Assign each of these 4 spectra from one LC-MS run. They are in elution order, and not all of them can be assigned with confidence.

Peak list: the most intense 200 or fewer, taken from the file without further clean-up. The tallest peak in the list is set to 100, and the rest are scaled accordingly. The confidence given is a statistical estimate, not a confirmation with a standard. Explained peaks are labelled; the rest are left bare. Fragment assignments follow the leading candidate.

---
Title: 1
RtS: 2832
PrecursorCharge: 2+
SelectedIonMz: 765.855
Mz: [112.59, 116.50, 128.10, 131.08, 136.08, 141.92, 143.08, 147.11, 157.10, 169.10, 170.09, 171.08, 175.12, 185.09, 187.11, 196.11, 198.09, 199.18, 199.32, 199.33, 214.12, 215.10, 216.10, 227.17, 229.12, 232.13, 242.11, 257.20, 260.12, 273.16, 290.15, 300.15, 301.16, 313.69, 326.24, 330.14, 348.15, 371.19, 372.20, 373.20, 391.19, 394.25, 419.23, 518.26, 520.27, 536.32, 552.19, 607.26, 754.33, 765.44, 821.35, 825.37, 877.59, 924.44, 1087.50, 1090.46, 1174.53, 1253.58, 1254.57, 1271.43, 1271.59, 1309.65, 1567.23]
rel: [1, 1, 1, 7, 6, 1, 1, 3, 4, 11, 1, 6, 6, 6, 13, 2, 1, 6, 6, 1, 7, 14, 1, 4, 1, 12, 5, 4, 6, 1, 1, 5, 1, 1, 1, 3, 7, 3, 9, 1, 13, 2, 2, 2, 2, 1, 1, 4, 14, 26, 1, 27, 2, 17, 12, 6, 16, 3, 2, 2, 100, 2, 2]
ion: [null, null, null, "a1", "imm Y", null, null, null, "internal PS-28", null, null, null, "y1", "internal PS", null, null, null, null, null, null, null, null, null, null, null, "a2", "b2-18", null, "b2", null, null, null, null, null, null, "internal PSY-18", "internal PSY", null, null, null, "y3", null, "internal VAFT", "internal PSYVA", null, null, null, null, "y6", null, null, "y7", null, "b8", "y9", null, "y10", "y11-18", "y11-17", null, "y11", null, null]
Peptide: (cam)-TTPSYVAFTDSER
Confidence: 65%
Next best: anything else, 35%
Precursor neutral mass: 1529.695 Da

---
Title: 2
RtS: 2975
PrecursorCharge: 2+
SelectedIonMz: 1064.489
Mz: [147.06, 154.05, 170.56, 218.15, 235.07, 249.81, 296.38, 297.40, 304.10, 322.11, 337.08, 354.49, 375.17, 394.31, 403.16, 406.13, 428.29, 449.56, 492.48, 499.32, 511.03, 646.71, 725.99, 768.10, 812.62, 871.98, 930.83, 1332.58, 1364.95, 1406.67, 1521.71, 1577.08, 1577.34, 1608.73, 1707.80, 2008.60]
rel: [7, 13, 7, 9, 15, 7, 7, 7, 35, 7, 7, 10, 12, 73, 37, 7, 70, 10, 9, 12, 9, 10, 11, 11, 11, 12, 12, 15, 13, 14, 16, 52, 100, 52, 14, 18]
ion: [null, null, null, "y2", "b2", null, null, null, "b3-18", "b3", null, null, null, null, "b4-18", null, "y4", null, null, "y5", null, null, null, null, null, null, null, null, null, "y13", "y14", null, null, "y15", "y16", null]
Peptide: SM(ox)SVVSN(deam)ASC(cam)TTNC(cam)LAPLAK
Confidence: 90%
Modified residues: oxidation on M2, deamidation on N7, carbamidomethylation on C10 and carbamidomethylation on C14; Chemical formula: C85H146N24O33S3; Precursor neutral mass: 2126.963 Da

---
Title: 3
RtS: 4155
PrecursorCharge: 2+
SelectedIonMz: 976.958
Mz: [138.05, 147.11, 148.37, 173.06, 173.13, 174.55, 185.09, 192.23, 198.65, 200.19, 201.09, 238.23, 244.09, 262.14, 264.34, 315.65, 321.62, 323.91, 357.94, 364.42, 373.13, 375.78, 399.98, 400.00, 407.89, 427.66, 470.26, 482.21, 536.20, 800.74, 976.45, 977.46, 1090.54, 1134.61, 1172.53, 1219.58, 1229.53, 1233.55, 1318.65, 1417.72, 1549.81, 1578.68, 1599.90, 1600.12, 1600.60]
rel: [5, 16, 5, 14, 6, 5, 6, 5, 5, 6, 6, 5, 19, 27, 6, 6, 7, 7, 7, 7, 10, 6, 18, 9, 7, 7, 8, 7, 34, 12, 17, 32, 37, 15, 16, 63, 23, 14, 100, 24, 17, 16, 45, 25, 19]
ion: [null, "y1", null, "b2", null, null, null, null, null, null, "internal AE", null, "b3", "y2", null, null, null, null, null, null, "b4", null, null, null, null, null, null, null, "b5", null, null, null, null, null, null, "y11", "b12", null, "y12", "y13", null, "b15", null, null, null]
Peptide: DGAEYVVESTGVFTTIDK with a sodium ion in place of a proton (+21.982 Da) (unlocalised)
Confidence: 90%
Precursor neutral mass: 1951.901 Da

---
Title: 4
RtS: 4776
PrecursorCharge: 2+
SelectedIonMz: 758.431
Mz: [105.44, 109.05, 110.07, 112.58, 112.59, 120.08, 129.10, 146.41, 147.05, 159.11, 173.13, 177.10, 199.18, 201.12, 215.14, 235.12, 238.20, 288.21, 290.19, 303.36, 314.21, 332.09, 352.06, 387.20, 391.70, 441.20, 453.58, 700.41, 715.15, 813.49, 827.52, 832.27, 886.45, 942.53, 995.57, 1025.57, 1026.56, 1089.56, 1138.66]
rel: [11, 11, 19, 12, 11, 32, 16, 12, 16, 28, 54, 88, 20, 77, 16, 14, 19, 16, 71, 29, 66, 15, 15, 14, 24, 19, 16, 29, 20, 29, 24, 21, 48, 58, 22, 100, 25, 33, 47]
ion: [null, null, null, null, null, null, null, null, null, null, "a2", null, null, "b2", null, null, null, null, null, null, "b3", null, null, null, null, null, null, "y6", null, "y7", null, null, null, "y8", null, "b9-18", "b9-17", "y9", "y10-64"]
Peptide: TVLIM(ox)ELINNVAR(me)
Confidence: 80%
Next best: anything else, 20%
Precursor neutral mass: 1514.847 Da

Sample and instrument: Source organism: Schistosoma mansoni. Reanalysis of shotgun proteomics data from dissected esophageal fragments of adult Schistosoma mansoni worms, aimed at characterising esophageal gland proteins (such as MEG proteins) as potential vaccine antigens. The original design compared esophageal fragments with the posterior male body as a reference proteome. The sample: material: esophageal fragment of adult worm; time: adult, 45 days after mouse infection. Digest: trypsin. Data were collected on Q Exactive HF.